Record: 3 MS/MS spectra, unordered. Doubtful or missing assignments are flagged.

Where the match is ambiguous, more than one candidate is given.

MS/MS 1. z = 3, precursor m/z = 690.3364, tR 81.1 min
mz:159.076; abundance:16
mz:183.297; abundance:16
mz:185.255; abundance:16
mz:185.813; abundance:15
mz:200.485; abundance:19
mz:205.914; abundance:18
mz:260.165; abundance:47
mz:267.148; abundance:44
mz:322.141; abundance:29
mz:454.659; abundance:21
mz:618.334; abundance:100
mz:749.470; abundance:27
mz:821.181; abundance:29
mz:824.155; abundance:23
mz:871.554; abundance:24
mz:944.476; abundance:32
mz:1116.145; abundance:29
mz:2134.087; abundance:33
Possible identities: {"TGYLPPFNSFYYPFAQR via the M+1 peak": "fairly confident, 90%"}
PTMs: none; Matched intensity: 33%; Cleavages seen: 4 of 16; Order taken from the database: T1-G2, L4-F10, P13-R17
Fragment matches: 159.076 (b2), 322.141 (b3), 618.334 (y5), 944.476 (y7)

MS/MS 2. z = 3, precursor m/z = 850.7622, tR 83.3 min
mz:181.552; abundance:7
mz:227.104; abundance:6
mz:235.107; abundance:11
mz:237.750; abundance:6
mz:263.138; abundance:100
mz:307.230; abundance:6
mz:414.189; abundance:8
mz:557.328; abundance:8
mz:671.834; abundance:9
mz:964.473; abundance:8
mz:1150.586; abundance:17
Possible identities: {"KAVGHDGEVSGLPEIYSWFITPF via the M+1 peak": "tentative, 60%"}
Fragment matches: 227.104 (int. PE), 263.138 (y2), 1150.586 (b12)

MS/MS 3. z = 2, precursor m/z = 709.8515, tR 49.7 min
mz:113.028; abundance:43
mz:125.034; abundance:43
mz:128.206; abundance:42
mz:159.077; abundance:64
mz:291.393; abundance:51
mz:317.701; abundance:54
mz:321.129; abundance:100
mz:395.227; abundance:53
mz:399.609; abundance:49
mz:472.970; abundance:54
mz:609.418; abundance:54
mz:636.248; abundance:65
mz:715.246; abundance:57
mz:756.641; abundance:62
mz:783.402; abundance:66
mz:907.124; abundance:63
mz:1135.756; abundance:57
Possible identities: {"SAISGGYGTMVFTK": "tentative, 60%"}
Fragment matches: 159.077 (b2), 395.227 (y3), 783.402 (y7)

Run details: The sample under study is from Bombyx mori. About 1 mg of cocoon dissolved in 9 M lithium thiocyanate, trypsin digestion, peptides lyophilised and resuspended in 0.1% formic acid; EASY-nLC 1000 with EASY-Spray column, Q Exactive data-dependent top 20 MS/MS. Experimental condition: material: ancient cocoon; setting: archaeological, Bronze Age (about 2000 BCE). For digestion, trypsin was used. Acquired on Q Exactive with HCD.